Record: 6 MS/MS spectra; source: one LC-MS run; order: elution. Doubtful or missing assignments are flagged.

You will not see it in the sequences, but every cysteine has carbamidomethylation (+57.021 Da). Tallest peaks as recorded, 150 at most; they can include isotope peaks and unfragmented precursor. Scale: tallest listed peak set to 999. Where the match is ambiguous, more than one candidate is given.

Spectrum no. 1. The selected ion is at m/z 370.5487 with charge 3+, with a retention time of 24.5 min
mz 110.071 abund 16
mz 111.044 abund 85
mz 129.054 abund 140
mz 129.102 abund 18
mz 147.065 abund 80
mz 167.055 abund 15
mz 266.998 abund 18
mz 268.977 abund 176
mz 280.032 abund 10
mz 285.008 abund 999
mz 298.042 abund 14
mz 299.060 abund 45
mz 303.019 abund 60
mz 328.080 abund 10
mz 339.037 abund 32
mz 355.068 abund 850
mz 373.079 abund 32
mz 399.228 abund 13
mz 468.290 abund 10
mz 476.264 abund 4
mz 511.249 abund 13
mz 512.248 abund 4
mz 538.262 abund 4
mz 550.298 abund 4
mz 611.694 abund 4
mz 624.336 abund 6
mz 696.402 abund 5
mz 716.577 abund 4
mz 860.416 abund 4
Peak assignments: y4 = 468.29, y6 = 696.40, y7++ = 399.23, y1-H2O = 129.10, b5-H2O = 511.25, b6-H2O = 624.34, Imm-H = 110.07, b5-H2O isotope = 512.25
Proposed sequence: QALTDIHALK, low, 60%

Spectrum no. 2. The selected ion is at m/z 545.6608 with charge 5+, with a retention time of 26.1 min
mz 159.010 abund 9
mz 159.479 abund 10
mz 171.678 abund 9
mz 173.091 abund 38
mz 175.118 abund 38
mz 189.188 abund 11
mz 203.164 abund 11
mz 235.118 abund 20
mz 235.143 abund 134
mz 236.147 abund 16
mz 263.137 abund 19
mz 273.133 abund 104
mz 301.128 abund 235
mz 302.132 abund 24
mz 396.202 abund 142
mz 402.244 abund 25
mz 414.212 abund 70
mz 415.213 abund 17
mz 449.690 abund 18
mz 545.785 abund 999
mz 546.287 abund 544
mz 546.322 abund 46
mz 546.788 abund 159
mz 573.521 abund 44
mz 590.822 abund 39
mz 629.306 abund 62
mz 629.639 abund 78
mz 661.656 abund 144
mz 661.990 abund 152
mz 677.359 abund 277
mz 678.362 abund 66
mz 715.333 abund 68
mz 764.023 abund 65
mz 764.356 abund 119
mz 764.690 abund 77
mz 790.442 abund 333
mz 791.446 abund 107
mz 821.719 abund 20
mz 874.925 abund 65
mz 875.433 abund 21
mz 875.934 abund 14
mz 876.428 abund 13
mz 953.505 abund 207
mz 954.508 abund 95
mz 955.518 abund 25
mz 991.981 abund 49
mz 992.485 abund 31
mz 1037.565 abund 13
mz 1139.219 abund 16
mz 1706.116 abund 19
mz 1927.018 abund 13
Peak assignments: y1 = 175.12, y3 = 402.24, y10++ = 590.82, y15++ = 874.93, y16+++ = 629.31, y17++ = 991.98, y17+++ = 661.66, y19+++ = 764.02, b2 = 263.14, a2 = 235.14, a2 isotope = 236.15, y16+++ isotope = 629.64, y17+++ isotope = 661.99, y19+++ isotope = 764.36, y19+++ 2nd isotope = 764.69, y15++ isotope = 875.43, y15++ 2nd isotope = 875.93, y15++ 3rd isotope = 876.43, y17++ isotope = 992.49
Proposed sequence: YVTAFCPHCHAEAPERPLADVQR, fairly high, 90%
Bonds covered: 8 of 22; Protein match: Radical SAM domain protein (MSMEG_5410, A0R3B3)
Probably co-isolated: HYLPIYER, charge 2, m/z 545.79; its peaks: b2 = 301.13, b3 = 414.21, y5 = 677.36, y6 = 790.44, y7 = 953.51

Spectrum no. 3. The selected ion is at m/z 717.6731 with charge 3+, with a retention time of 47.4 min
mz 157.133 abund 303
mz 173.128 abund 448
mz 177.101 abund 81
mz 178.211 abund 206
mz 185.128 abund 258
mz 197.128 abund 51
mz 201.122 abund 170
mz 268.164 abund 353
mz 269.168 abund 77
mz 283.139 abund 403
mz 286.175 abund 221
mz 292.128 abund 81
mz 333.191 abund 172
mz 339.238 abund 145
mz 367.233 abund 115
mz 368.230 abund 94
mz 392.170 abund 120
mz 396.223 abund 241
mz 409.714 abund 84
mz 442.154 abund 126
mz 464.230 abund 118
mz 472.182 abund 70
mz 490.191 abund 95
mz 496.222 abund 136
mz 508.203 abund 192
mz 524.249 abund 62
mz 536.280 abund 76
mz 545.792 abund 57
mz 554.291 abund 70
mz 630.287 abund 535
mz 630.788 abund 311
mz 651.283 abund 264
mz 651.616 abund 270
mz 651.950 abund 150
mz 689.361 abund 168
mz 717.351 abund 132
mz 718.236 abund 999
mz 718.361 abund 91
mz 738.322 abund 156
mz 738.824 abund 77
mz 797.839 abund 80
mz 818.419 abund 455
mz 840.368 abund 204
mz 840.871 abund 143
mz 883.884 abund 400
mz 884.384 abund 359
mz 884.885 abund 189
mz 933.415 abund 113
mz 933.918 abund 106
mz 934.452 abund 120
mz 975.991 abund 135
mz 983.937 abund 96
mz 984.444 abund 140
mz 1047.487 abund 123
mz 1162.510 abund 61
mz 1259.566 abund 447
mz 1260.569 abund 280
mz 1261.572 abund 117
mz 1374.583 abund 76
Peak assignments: y2 = 333.19, y3 = 464.23, y6 = 818.42, y6++ = 409.71, y8 = 1047.49, y8++ = 524.25, y9 = 1162.51, y10 = 1259.57, y10++ = 630.29, y11 = 1374.58, y12++ = 738.32, y14++ = 840.37, y15++ = 883.88, y16++ = 933.42, y17++ = 983.94, b2 = 185.13, b3 = 286.18, b3-H2O = 268.16, b4-H2O = 367.23, a2 = 157.13, internal TV-CO = 173.13, internal TV = 201.12, internal SGF = 292.13, internal DPDN = 442.15, b3-H2O isotope = 269.17, y10++ isotope = 630.79, y12++ isotope = 738.82, y14++ isotope = 840.87, y15++ isotope = 884.38, y15++ 2nd isotope = 884.89, y16++ isotope = 933.92, y17++ isotope = 984.44, y10 isotope = 1260.57, y10 2nd isotope = 1261.57
Proposed sequence: ALTVSGFTDPDNDPEKMWK, high, 99%
Bonds covered: 12 of 18; Protein match: Trehalose monomycolate exporter MmpL3 (mmpL3, A0QP27)

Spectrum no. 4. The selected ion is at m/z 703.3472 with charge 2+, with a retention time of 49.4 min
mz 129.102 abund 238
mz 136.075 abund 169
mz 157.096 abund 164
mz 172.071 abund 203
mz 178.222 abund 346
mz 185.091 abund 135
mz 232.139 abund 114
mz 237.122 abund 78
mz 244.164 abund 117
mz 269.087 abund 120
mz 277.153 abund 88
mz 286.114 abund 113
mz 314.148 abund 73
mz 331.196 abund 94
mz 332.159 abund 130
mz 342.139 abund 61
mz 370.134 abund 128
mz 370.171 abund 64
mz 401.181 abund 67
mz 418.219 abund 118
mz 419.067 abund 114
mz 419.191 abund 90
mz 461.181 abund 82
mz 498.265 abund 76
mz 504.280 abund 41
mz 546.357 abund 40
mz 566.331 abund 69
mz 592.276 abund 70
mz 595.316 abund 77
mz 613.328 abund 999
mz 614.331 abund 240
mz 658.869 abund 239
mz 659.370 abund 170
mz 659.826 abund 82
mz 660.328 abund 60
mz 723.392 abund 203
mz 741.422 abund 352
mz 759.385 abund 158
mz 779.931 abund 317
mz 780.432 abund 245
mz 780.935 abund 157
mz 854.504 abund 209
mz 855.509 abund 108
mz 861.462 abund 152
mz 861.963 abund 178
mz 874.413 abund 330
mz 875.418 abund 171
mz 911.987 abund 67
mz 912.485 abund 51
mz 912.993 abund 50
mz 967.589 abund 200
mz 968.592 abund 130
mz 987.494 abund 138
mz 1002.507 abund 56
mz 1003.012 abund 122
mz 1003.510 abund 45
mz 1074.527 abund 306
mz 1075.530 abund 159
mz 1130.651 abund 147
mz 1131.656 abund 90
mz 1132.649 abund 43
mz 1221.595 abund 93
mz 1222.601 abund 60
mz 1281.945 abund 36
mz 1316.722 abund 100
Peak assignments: y2 = 232.14, y3 = 418.22, y6 = 759.39, y7 = 874.41, y8 = 987.49, y9 = 1074.53, y10 = 1221.60, y11++ = 659.83, b2 = 185.09, b3 = 332.16, b4 = 419.19, b3-H2O = 314.15, b4-H2O = 401.18, a2 = 157.10, y11++ isotope = 660.33, y7 isotope = 875.42, y9 isotope = 1075.53, y10 isotope = 1222.60
Proposed sequence: SPFSIDQNVWGR, high, 99%
Bonds covered: 8 of 11; Protein match: Argininosuccinate synthase (argG, A0QYS6)

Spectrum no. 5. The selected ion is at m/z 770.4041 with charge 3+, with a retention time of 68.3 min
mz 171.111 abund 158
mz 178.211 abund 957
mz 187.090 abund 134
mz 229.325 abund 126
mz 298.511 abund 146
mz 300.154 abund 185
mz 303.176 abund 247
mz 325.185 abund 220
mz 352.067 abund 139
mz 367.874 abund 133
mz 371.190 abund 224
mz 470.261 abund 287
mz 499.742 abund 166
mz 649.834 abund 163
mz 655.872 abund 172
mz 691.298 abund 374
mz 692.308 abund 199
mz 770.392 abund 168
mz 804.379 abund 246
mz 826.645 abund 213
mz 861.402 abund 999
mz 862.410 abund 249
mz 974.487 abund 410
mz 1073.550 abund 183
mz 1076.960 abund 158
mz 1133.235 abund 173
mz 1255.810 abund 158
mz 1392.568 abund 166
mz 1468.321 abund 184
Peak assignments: y2 = 303.18, y6 = 691.30, y7 = 804.38, y8 = 861.40, y9 = 974.49, y10 = 1073.55, y12++ = 649.83, b2 = 171.11, b3 = 300.15, b4 = 371.19, b5 = 470.26, internal PQV = 325.19, y8 isotope = 862.41
Proposed sequence: AVEAVLDEIAPQVIGLSADDQR, high, 99%
Bonds covered: 11 of 21; Protein match: Enolase (eno, A0R3B8)

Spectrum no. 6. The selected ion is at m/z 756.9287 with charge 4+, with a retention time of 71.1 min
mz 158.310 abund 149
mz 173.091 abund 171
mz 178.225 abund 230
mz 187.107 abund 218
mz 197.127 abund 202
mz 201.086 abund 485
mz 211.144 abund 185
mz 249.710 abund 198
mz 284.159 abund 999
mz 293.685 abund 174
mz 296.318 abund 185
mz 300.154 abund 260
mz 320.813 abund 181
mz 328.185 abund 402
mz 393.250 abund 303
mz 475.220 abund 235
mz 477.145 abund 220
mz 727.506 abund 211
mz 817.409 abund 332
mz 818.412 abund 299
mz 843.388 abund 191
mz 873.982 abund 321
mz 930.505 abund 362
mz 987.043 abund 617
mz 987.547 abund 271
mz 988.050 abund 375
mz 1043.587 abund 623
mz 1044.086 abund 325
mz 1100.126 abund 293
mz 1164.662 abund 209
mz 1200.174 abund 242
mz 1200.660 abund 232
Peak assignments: y18++ = 930.51, y19++ = 987.04, y20++ = 1043.59, y21++ = 1100.13, b2 = 201.09, b3 = 300.15, y4-NH3++ = 187.11, a2 = 173.09, internal VLD = 328.19, y19++ isotope = 987.55, y19++ 2nd isotope = 988.05, y20++ isotope = 1044.09
Proposed sequence: AEVLDVAQLLLNSLDTSKVTLPEKGTAAK, low, 60%

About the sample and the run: The analysed material came from Mycolicibacterium smegmatis. Sample details: material: cells; genotype: wild type (untagged); time: stationary phase (24 h); medium: Middlebrook 7H9 with 0.2% glycerol and 0.05% Tween 80; extract: anti-FLAG immunoprecipitation eluate. Cleavage enzyme: trypsin. For these measurements the instrument was Orbitrap Fusion Lumos and fragmentation was done by HCD.